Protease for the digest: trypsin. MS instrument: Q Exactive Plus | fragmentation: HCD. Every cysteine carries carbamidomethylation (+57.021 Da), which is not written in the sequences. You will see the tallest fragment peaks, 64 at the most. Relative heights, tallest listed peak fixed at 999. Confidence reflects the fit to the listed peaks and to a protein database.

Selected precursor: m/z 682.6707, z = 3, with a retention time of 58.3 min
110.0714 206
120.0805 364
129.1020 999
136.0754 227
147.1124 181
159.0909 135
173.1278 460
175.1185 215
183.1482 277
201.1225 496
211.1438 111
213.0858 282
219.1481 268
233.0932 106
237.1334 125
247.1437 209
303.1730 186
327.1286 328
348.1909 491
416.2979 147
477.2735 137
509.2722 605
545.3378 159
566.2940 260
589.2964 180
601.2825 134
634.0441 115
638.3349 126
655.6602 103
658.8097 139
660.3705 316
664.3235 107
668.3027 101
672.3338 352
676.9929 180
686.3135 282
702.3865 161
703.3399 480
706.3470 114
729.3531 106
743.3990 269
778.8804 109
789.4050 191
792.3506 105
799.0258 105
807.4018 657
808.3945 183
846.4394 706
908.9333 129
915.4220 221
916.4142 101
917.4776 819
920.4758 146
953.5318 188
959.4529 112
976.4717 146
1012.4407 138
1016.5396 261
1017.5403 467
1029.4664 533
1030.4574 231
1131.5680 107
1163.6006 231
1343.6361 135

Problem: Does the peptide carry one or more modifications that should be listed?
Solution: Yes, the peptide carries oxidation on M12.

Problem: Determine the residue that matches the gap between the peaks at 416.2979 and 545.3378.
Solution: With a residue mass of 129.0426, glutamate (E) matches the gap of 129.0399.

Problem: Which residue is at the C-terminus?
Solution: Lysine, symbol K.

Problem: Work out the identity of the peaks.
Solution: 147.1124 y1; 416.2979 y3; 545.3378 y4; 660.3705 y5; 807.4018 y6; 920.4758 y7; 1017.5403 y8; 509.2722 y8^2; 1131.5680 y9; 566.2940 y9^2; 672.3338 y11^2; 729.3531 y12^2; 778.8804 y13^2; 908.9333 y15^2; 959.4529 y16^2; 589.2964 b5; 703.3399 b6; 915.4220 b8; 1029.4664 b9; 129.1020 y1-H2O; 743.3990 y6-CH4SO; 477.2735 y8-CH4SO^2; 686.3135 b6-NH3; 1012.4407 b9-NH3; 676.9929 p-NH3^3; 327.1286 internal-NPD

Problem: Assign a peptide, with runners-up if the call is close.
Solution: KTMEVNPDNPIM(ox)DELRK [99%]